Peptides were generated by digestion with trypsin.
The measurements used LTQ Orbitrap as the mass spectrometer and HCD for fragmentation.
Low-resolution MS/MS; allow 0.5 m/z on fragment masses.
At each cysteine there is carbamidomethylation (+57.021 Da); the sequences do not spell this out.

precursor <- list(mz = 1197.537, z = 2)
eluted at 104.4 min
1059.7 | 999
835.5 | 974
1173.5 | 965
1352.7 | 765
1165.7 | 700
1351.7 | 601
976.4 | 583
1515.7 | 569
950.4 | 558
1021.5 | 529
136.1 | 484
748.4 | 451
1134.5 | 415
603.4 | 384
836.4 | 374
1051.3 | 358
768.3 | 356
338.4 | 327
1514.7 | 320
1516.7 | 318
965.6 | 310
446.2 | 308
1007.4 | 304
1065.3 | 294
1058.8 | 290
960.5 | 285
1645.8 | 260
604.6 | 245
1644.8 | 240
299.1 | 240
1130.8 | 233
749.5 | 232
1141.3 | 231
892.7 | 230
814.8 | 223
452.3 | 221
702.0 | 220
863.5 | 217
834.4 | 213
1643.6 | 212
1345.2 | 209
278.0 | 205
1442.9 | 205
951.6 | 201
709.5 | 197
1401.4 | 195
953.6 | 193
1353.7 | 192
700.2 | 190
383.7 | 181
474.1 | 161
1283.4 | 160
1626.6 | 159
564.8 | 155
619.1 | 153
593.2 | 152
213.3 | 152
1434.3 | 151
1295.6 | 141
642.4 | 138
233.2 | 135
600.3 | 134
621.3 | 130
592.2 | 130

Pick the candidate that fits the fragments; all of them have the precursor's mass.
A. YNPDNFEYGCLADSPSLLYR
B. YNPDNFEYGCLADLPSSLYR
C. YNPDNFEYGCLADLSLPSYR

Choice A, YNPDNFEYGCLADSPSLLYR. Matches (b and y ions) = 13 for A, 11 for B and 11 for C.

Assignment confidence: near certain
Interpreted peaks: y6 at 748.4, y7 at 835.5, y8 at 950.4, y9 at 1021.5, y10 at 1134.5, y12 at 1351.7, y13 at 1514.7, y14 at 1643.6, b2 at 278.0, y6 isotope at 749.5, y7 isotope at 836.4, y8 isotope at 951.6, y14 isotope at 1644.8